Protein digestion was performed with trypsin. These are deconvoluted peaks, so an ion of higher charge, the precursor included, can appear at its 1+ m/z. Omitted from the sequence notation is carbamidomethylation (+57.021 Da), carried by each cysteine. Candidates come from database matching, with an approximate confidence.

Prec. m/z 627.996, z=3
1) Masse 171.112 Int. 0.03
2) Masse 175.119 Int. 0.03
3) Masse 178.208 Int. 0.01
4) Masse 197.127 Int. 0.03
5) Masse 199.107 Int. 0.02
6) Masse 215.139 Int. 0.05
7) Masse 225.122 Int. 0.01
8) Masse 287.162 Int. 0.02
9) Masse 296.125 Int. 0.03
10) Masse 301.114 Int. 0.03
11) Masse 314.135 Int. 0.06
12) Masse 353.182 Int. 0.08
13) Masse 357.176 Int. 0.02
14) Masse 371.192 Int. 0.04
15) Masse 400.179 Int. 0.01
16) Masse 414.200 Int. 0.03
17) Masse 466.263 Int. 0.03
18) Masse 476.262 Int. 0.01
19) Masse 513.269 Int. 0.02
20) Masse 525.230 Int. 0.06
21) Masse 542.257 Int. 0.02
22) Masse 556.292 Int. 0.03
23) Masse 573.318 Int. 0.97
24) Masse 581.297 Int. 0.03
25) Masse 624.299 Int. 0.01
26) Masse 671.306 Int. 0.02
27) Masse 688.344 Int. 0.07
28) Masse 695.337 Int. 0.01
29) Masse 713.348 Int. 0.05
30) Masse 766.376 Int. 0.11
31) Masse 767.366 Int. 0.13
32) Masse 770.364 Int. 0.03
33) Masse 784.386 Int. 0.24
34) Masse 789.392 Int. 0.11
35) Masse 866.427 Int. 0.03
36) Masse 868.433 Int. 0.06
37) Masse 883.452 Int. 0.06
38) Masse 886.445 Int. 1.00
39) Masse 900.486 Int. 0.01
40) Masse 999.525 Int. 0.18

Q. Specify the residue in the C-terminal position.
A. Residue: arginine (R).

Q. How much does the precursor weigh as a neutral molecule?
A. (m/z − 1.00728) × 3 = 1880.966 Da.

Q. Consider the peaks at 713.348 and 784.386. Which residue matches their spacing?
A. A gap of 71.038 fits alanine (A), residue mass 71.037.

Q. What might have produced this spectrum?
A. EIQLDNAVLPTDPGMIR [very strong]

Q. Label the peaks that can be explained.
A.
  886.445 y8
  573.318 y5
  784.386 b7
  999.525 y9
  766.376 b7-H2O
  789.392 y7
  353.182 b3-H2O
  688.344 y6
  868.433 y8-H2O
  883.452 b8
  314.135 internal PTD
  215.139 a2
  713.348 b6
  371.192 b3
  301.114 internal DNA
  414.200 internal LDNA
  866.427 b8-NH3
  175.119 y1
  556.292 y5-NH3
  171.112 internal AV
  466.263 b4-H2O
  581.297 b5-H2O
  296.125 internal PTD-H2O
  199.107 internal PT
  287.162 y5 2+
  357.176 internal QLD
  695.337 b6-H2O
  225.122 b2-H2O
  476.262 y4
  400.179 internal DNAV

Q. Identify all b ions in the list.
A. b3, b6, b7 and b8.

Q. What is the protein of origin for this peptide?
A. SFRICE_000399 (SFRICE_000399, A0A2H1WDV3, Spodoptera frugiperda), residues 80 to 96; the same sequence is also encoded elsewhere (other genes: 2).

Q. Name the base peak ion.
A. Assignment for m/z 886.445: y8, i.e. the last 8 residues (PTDPGMIR), charge 1+.